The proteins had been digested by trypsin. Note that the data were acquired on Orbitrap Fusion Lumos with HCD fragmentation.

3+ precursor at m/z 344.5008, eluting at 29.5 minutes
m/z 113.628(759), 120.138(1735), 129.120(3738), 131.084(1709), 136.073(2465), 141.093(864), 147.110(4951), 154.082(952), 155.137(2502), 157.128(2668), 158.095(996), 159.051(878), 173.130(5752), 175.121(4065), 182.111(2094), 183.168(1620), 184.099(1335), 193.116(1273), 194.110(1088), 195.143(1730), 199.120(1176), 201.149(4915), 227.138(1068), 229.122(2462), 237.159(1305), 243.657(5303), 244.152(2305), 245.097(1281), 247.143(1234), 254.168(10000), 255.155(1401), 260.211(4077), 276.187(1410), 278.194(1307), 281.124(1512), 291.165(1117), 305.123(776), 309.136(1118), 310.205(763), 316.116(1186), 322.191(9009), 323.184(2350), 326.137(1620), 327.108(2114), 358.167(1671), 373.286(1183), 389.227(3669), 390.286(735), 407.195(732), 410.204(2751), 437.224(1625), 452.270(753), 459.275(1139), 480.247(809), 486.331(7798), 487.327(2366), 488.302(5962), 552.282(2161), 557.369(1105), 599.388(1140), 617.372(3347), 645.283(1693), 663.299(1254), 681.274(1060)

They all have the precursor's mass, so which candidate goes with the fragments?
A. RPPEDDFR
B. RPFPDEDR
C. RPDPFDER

A fits best. Matched b and y ions per candidate: 6 for A, 2 for B and 3 for C.

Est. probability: 99%
Assigned peaks: 175.121 is y1, 322.191 is y2, 437.224 is y3, 681.274 is y5, 254.168 is b2, 480.247 is b4, 158.095 is y1-NH3, 663.299 is y5-H2O, 129.120 is a1, 452.270 is a4